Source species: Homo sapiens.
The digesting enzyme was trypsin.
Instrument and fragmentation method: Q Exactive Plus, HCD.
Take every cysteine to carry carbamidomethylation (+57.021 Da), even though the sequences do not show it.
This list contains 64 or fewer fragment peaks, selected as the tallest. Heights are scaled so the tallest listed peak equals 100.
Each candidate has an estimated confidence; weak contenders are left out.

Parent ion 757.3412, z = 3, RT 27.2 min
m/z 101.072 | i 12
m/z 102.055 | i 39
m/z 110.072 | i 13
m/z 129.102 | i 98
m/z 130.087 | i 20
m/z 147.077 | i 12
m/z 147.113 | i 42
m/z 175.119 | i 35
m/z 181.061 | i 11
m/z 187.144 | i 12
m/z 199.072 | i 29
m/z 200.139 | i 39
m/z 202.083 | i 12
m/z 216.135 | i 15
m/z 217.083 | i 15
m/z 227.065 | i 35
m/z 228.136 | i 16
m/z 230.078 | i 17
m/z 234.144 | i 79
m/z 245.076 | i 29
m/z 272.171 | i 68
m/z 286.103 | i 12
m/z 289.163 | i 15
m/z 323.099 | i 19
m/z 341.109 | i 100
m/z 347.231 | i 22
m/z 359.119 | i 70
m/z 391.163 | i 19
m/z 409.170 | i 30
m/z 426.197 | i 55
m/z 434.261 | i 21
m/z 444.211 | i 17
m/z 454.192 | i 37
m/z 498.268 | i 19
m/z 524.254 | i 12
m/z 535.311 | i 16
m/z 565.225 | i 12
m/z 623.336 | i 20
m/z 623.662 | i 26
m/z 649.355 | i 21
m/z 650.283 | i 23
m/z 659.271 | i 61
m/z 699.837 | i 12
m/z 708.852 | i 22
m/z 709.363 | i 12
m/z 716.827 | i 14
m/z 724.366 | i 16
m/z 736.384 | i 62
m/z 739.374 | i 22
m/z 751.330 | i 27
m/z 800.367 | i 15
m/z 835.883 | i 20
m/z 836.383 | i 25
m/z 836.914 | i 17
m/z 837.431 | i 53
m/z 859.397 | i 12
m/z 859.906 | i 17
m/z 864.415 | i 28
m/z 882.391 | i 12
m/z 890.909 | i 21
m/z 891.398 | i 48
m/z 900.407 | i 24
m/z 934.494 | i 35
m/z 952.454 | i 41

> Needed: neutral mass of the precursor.
By the relation M = (m/z − 1.00728) × 3, M is 2269.002 Da.

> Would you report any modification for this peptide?
Yes. Modification list: oxidation on M11.

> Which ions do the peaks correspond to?
imm(Q) (101.072) | a1 (102.055) | y1-H2O (129.102) | y1-NH3 (130.087) | y1 (147.113) | internal-AK (200.139) | internal-SN (202.083) | y2-H2O (216.135) | a2 (217.083) | b2-H2O (227.065) | internal-NI (228.136) | internal-DN (230.078) | y2 (234.144) | b2 (245.076) | b3-H2O (341.109) | y3 (347.231) | b3 (359.119) | y4 (434.261) | b4-H2O (454.192) | y5 (535.311) | y6 (649.355) | y7 (736.384) | p-H2O(3+) (751.330) | y14(2+) (800.367) | y15(2+) (835.883) | y15(2+) 13C (836.383) | y8 (837.431) | y16-H2O(2+) (890.909) | y16-NH3(2+) (891.398) | y9 (952.454)

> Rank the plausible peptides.
EDNIQAKEENM(+15.99)DTSNTSISK
Est. probability: 0.99
Competing matches: none close

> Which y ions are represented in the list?
y1, y2, y3, y4, y5, y6, y7, y8, y9, y14 and y15.